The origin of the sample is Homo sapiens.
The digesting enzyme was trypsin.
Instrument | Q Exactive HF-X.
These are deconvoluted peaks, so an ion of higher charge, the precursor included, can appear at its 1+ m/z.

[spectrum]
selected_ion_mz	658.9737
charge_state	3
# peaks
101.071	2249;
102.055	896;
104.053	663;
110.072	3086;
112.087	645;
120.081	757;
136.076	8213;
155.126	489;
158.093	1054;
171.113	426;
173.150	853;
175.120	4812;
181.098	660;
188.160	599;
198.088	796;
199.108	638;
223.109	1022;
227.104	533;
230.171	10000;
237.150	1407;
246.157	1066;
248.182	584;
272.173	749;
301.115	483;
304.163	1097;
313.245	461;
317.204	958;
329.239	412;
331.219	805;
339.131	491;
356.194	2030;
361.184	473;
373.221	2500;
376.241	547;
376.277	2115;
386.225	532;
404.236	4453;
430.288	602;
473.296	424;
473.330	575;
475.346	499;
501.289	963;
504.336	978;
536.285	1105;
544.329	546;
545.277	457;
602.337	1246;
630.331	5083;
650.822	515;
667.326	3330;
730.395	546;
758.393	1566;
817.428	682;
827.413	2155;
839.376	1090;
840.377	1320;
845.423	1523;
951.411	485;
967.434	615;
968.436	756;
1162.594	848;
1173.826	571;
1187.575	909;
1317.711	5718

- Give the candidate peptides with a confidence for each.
  (+229.16)-SSPEQSYQGDMYPTR (prob. 0.99)

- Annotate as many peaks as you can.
  101.07: imm(Q) | 102.06: imm(E) | 104.05: imm(M) | 112.09: imm(R-NH3) | 136.08: imm(Y) | 158.09: y1-NH3+ | 171.11: internal-PT-CO | 175.12: y1+ | 181.10: internal-PT-H2O | 199.11: internal-PT | 227.10: internal-PE | 230.17: whole tag | 301.12: internal-QGD | 317.20: b1+ | 356.19: y3-NH3+ | 373.22: y3+ | 376.24: a2+ | 386.23: b2-H2O+ | 404.24: b2+ | 473.30: a3+ | 501.29: b3+ | 536.29: y4+ | 602.34: a4+ | 630.33: b4+ | 667.33: y5+ | 730.40: a5+ | 758.39: b5+ | 817.43: a6+ | 827.41: b6-H2O+ | 839.38: y7+ | 845.42: b6+ | 967.43: y8+

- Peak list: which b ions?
  b1, b2, b3, b4, b5 and b6.

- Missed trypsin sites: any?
  There are none.

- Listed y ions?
  y1, y3, y4, y5, y7 and y8.

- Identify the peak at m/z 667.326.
  m/z 667.326: y5+, the last 5 residues (MYPTR), charge 1+.